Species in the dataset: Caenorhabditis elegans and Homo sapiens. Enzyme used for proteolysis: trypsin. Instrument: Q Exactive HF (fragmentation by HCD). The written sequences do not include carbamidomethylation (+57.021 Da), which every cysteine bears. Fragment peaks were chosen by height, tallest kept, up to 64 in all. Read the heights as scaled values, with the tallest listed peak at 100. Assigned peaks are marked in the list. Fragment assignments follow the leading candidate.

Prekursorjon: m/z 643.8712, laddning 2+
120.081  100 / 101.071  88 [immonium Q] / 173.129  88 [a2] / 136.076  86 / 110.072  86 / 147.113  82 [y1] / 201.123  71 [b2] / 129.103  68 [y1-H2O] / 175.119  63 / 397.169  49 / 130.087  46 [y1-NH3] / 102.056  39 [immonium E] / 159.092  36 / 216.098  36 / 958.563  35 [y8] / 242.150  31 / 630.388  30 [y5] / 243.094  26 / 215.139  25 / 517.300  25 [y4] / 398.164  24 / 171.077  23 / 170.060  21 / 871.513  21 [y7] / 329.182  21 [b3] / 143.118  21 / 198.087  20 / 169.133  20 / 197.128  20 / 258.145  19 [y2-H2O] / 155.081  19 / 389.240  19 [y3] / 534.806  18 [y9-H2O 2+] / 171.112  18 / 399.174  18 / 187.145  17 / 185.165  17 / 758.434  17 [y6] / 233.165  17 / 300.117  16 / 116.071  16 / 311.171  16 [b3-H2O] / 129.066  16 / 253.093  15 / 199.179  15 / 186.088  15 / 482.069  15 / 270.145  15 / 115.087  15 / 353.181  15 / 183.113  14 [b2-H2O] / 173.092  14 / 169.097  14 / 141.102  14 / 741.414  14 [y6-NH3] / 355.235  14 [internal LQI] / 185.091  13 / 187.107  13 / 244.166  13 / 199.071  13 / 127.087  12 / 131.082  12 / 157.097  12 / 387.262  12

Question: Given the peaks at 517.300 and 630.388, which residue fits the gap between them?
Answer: Taking the difference yields 113.088, in agreement with leucine or isoleucine (L/I), residue mass 113.084.

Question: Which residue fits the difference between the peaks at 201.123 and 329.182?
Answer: Observed difference: 128.059. Matching residue: glutamine (Q). Residue mass: 128.059.

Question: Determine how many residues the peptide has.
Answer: Residue count: 11.

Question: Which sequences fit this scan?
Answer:
#1 LSQSLQIQLEK | 99%

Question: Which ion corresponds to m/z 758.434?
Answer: That peak, m/z 758.434, is y6: the last 6 residues (QIQLEK), charge 1+.

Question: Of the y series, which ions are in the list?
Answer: y1, y3, y4, y5, y6, y7 and y8.

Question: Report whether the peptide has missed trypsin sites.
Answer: No.

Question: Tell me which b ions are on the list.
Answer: b2 and b3.